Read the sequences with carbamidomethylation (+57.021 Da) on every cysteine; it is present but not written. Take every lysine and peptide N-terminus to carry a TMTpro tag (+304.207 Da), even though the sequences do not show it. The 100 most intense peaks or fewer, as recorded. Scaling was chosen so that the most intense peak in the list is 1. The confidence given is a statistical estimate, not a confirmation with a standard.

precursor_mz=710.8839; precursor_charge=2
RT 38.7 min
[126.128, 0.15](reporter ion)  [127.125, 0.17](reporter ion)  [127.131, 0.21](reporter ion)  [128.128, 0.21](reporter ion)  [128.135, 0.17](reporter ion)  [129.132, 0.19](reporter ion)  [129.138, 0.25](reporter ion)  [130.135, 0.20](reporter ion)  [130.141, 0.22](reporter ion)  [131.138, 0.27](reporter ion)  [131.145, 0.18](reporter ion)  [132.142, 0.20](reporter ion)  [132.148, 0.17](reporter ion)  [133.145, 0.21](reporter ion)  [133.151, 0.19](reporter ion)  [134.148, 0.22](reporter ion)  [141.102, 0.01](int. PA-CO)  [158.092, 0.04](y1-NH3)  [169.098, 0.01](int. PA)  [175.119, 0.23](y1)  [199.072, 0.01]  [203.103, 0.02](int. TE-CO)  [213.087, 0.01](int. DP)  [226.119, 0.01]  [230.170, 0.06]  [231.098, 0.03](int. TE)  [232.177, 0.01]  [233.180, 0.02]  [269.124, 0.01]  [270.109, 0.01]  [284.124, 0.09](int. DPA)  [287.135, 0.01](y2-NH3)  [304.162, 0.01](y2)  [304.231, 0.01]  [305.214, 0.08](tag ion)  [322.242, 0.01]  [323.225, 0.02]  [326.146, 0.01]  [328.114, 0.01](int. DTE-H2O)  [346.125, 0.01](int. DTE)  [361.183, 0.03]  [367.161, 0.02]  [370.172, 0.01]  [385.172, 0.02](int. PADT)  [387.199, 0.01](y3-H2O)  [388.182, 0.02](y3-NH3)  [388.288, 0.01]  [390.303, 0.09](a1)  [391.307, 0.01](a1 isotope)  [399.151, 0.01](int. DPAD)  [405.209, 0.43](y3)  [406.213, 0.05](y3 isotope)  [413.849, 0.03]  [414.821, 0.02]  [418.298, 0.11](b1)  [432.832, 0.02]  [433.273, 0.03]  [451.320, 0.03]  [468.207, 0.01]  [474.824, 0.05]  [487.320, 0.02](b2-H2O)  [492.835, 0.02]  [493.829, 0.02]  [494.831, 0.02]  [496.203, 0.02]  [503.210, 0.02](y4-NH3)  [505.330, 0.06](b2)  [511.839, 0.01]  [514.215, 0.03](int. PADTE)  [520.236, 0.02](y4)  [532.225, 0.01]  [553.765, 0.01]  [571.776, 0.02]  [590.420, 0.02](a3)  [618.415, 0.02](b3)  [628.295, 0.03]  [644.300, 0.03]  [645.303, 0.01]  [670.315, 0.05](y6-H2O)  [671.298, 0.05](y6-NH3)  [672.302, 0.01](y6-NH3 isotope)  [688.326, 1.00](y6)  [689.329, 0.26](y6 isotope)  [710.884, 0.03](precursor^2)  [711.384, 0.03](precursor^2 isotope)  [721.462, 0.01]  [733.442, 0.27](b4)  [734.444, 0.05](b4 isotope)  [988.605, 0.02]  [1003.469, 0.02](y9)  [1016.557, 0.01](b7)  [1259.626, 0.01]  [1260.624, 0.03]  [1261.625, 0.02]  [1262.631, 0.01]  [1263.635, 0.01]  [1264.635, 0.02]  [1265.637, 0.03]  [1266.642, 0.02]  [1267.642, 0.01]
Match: LSLDPADTER
ID confidence: high
Competing matches: n/a
Monoisotopic mass: 1419.7530 Da | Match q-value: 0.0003 | Measured neutral mass: 1419.753 Da | Order not shown by the fragments: P5-A6

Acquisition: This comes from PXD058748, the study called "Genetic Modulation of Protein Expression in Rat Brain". This sample is of Rattus norvegicus origin. Recorded for this sample: material: whole brain. The peptides result from digestion with trypsin. Tandem mass spectra were obtained on Orbitrap Fusion by means of HCD fragmentation.